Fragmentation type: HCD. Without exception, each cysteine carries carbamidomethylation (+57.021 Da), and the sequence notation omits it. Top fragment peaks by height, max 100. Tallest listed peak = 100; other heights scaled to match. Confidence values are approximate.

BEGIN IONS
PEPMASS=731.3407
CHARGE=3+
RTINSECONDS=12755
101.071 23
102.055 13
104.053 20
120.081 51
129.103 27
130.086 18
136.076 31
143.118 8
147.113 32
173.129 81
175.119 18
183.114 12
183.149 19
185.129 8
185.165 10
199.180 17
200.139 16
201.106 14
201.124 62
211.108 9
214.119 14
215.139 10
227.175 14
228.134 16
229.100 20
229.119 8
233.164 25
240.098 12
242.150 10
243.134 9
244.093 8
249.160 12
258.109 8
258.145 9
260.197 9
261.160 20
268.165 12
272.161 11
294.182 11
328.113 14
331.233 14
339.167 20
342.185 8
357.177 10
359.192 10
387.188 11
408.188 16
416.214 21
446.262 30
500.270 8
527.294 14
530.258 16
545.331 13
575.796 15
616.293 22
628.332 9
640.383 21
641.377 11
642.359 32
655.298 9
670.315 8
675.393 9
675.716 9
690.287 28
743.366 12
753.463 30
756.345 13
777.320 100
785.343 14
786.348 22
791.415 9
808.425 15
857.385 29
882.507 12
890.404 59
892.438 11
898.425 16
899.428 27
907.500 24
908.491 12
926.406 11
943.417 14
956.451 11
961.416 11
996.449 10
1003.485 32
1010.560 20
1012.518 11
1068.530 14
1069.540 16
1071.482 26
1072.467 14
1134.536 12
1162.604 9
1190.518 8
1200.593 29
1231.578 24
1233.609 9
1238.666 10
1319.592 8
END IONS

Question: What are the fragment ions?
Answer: y1 +K (147.11), y3 +PD (359.19), y4 +G (416.21), y5 +N (530.26), y6 +C (690.29), y7 +S (777.32), y8 +L (890.40), y9 +L (1003.49), y10 +M (1134.54), y11 +P (1231.58), y11²⁺ (616.29), y18²⁺ (996.45), b2 +SL (201.12), b3 +A (272.16), b4 +D (387.19), b5 +L (500.27), b6 +Q (628.33), y1-H2O (129.10), y1-NH3 (130.09), b2-H2O (183.11), b9-H2O (943.42), a2 (173.13), int. PML (342.19), int. DLQ (357.18), imm Q (101.07), imm M (104.05)

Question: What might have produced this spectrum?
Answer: SLADLQDMSPMLLSCNGPDK
Match probability: 99%
Lower-ranked matches: -

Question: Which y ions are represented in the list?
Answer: y1, y3, y4, y5, y6, y7, y8, y9, y10, y11 and y18.

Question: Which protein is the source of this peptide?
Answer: Protein-arginine deiminase type-1 (PADI1, Q9ULC6), residues 173 to 192.

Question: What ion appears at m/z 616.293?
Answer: You are looking at y11²⁺ at m/z 616.293, which corresponds to the last 11 residues (PMLLSCNGPDK), charge 2+.

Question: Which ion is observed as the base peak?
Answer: Ion: y7. m/z: 777.320. Corresponds to the last 7 residues (SCNGPDK), charge 1+.